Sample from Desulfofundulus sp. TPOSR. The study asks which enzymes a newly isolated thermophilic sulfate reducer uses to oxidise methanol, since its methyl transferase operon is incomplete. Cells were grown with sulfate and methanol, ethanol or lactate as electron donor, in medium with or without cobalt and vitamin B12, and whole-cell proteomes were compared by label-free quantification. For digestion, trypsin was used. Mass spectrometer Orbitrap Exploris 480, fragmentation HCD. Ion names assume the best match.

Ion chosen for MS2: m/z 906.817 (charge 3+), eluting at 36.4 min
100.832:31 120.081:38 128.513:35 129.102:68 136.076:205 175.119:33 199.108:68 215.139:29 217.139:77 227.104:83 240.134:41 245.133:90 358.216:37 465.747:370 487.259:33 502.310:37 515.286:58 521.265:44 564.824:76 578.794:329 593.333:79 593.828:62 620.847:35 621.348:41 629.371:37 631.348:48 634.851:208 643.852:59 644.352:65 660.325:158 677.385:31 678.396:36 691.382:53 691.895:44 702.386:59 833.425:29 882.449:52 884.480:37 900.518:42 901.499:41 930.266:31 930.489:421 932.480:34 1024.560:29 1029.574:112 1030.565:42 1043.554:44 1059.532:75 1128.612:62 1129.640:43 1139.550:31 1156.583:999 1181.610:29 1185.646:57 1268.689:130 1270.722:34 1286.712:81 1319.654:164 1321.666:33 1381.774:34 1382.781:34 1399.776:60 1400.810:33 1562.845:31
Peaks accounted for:
175.119	y1
502.310	y4
631.348	y5
702.386	y6
833.425	y7
930.489	y8
465.747	y8^2
1059.532	y9
1156.583	y10
578.794	y10^2
1319.654	y11
660.325	y11^2
245.133	b2
358.216	b3
487.259	b4
900.518	b8
1029.574	b9
515.286	b9^2
1128.612	b10
564.824	b10^2
1185.646	b11
593.333	b11^2
1286.712	b12
643.852	b12^2
1399.776	b13
1562.845	b14
521.265	y9-H2O^2
1139.550	y10-NH3
1043.554	y19-H2O^2
1268.689	b12-H2O
634.851	b12-H2O^2
1381.774	b13-H2O
1382.781	b13-NH3
691.382	b13-H2O^2
691.895	b13-NH3^2
217.139	a2
199.108	internal PE-CO
215.139	internal TI
227.104	internal PE
136.076	imm. Y
644.352	b12^2 isotope
Call: MLLEKTIAEVGTLYPEPMAEAQKR (99%)
Explained intensity: 84%
Bond coverage: 17 of 23
From protein: Nicotinate-nucleotide--dimethylbenzimidazole phosphoribosyltransferase (cobT, A0A1M6EZJ1)
Location: 1-24
Order taken from the database: M1-L2, K5-A8, A21-K23